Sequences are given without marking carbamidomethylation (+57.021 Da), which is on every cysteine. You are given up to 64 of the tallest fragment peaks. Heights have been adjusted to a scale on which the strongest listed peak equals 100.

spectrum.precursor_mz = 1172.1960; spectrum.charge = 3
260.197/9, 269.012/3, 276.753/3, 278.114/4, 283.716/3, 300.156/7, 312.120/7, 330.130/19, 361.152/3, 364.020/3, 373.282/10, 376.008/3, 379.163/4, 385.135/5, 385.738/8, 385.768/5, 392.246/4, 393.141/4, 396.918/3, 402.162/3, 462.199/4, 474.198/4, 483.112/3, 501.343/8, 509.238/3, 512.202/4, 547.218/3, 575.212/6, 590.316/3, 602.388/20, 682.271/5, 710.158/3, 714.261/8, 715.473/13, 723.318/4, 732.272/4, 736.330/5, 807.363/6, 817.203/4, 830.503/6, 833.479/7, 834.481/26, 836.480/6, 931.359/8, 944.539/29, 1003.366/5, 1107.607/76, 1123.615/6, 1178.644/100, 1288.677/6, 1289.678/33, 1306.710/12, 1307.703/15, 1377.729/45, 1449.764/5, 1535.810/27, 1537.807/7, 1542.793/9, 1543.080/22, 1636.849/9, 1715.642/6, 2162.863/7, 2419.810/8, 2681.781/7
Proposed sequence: AEEAEN(deam)SAQYEQSYGGYTSAAQAYNDLTQIIK
Conf.: 95%
Could also be: -
Mods: deamidation on N6
Molecular formula: C151H224N38O59
Precursor error: -1.0 ppm
Share of listed intensity explained: 70%
Stretches of unproven order: A1-E3, A4-S7, A8-Q9, Y10-G16, S19-A20, I31-K32
Marked peaks: 260.197 (y2); 278.114 (int YN); 312.120 (b3-H2O); 330.130 (b3); 361.152 (int QSY-H2O); 373.282 (y3); 379.163 (int QSY); 393.141 (int YND); 402.162 (int N(deam)SAQ); 501.343 (y4); 512.202 (b5-H2O); 602.388 (y5); 714.261 (b7-H2O); 715.473 (y6); 732.272 (b7); 830.503 (y7); 931.359 (b9); 944.539 (y8); 1107.607 (y9); 1178.644 (y10); 1288.677 (y11-H2O); 1289.678 (y11-NH3); 1306.710 (y11); 1307.703 (y11 isotope); 1377.729 (y12); 1535.810 (y14); 1636.849 (y15); 1715.642 (b16)

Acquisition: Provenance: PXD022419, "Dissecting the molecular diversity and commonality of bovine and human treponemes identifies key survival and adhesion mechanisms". Recorded for this sample: organism: Treponema phagedenis; material: cell pellet. Enzyme: trypsin. Spectrometer: Q Exactive.